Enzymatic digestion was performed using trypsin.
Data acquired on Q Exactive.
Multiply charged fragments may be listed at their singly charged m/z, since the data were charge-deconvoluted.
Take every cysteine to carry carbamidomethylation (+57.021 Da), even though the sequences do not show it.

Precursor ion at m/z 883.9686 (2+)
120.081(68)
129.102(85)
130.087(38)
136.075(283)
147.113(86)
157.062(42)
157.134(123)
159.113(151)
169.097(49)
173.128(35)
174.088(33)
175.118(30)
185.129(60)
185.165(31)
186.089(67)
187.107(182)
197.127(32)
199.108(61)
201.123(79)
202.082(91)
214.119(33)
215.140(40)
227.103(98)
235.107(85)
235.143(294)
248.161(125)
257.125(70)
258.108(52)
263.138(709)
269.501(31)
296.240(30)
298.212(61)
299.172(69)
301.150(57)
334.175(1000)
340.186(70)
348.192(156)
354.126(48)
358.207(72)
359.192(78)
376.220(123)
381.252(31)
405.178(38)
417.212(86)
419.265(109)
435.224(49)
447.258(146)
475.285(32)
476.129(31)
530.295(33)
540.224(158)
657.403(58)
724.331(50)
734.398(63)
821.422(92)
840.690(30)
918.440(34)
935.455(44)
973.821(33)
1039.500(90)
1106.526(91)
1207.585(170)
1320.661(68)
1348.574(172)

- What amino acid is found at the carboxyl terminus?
  K, that is, lysine.

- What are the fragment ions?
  {"y1 +K": 147.113, "y2 +T": 248.161, "y3 +Q": 376.220, "y4 +V": 475.285, "y7 +GTT": 734.398, "y8 +S": 821.422, "y11 +GNN": 1106.526, "y12 +T": 1207.585, "y13 +I": 1320.661, "b2 +VY": 263.138, "b3 +A": 334.175, "b4 +I": 447.258, "y1-H2O": 129.102, "y1-NH3": 130.087, "y3-H2O": 358.207, "y3-NH3": 359.192, "y9-NH3": 918.440, "a2": 235.143, "a4": 419.265, "int. AI-CO": 157.134, "int. TV-CO": 173.128, "int. NS-CO": 174.088, "int. AI": 185.129, "int. IT-H2O": 197.127, "int. TV": 201.123, "int. NS": 202.082, "int. IT": 215.140, "int. YA": 235.107, "int. AII": 298.212, "int. YAI": 348.192, "imm Y": 136.075}

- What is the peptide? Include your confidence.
  VYAIITGNNSGTTVQTK
Est. probability: 99%
Not ruled out: -

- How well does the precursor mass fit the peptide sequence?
  The calculated value is m/z 883.9678, and the resulting error is +0.9 ppm.

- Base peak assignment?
  That peak, m/z 334.175, is b3: the first 3 residues (VYA), charge 1+.